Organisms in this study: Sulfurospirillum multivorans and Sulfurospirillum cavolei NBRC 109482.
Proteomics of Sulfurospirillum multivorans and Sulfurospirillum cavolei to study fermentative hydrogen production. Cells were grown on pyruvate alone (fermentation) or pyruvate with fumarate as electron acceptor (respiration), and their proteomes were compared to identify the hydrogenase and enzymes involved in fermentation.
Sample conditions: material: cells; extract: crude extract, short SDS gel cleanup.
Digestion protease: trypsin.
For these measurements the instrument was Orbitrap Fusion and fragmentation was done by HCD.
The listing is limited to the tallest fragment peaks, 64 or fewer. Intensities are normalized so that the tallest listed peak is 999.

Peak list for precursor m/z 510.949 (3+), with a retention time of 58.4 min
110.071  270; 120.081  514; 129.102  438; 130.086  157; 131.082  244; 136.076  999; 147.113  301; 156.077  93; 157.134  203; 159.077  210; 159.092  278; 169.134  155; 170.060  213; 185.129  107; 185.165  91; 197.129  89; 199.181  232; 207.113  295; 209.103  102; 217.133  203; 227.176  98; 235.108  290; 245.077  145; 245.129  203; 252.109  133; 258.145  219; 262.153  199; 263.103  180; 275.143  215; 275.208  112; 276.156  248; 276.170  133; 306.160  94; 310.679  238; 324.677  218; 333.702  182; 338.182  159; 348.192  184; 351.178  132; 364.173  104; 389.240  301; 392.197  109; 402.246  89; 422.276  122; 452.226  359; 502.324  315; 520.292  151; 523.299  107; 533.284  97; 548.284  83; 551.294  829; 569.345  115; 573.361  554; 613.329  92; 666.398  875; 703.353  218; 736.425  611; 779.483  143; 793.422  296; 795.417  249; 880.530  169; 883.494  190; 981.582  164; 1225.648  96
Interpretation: TVHNVPFYALIEK
Assignment confidence: very high
Next best: none
Modifications: none; Monoisotopic mass: 1529.8242 Da; Intensity explained: 63%; Bonds covered: 10 of 12; Protein's organism: Sulfurospirillum multivorans
Assignments:
110.071	imm H
120.081	imm F
129.102	y(1)-H2O
130.086	y(1)-NH3
136.076	imm Y
147.113	y(1)
157.134	internal AL-CO
169.134	internal VP-CO
185.129	internal AL
197.129	internal VP
199.181	internal LI-CO
207.113	internal YA-CO
217.133	internal PF-CO
227.176	internal LI
235.108	internal YA
245.129	internal PF
252.109	internal HN
258.145	y(2)-H2O
276.156	y(2)
324.677	b(6)++
338.182	b(3)
348.192	internal YAL
351.178	internal VHN
389.240	y(3)
452.226	b(4)
502.324	y(4)
523.299	a(5)
533.284	b(5)-H2O
551.294	b(5)
573.361	y(5)
736.425	y(6)
795.417	b(7)
883.494	y(7)
Likely co-fragmented peptide: ASFDETTLPFFKK (3+, m/z 510.93): b(2) 159.077, y(2) 275.208, y(3) 422.276, y(4) 569.345, y(5) 666.398, y(6) 779.483, y(7) 880.530, y(8) 981.582, y(10) 1225.648